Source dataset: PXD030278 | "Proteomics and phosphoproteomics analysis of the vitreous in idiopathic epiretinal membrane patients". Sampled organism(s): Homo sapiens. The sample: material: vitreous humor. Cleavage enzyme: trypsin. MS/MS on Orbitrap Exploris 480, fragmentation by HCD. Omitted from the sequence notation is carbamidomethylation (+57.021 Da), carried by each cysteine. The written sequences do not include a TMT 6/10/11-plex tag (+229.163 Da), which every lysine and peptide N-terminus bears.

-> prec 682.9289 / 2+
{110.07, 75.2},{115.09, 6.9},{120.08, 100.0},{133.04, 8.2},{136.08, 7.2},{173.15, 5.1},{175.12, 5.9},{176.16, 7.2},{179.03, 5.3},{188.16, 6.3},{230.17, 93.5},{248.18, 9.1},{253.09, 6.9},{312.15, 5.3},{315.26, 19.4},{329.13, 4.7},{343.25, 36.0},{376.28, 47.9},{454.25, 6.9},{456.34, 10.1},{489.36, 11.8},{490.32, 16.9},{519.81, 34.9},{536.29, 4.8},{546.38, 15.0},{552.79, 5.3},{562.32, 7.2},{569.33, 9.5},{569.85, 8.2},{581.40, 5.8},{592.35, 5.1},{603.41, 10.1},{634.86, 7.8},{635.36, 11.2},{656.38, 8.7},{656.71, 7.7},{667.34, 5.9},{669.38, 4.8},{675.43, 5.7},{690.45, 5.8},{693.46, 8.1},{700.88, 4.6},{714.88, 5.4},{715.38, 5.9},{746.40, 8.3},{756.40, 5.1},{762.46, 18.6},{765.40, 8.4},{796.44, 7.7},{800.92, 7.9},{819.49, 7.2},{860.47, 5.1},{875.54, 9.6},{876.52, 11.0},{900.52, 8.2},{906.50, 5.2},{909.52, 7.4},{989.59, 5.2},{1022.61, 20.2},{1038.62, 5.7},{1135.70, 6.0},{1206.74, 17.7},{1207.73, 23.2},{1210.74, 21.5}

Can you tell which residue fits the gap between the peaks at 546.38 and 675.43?
The residue matching the gap of 129.05 is glutamate (E), residue mass 129.04.

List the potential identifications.
LFLSEGLK [secure]

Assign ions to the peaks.
y1 = 376.28 | y2 = 489.36 | y3 = 546.38 | y4 = 675.43 | y5 = 762.46 | y6 = 875.54 | y7 = 1022.61 | b1 = 343.25 | b2 = 490.32 | b3 = 603.41 | b4 = 690.45 | b5 = 819.49 | b7 = 989.59 | a1 = 315.26 | imm. F = 120.08 | tag ion = 230.17

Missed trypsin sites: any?
None.

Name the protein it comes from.
Alpha-1-antitrypsin (SERPINA1, P01009), residues 142 to 149.

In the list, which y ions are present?
y1, y2, y3, y4, y5, y6 and y7.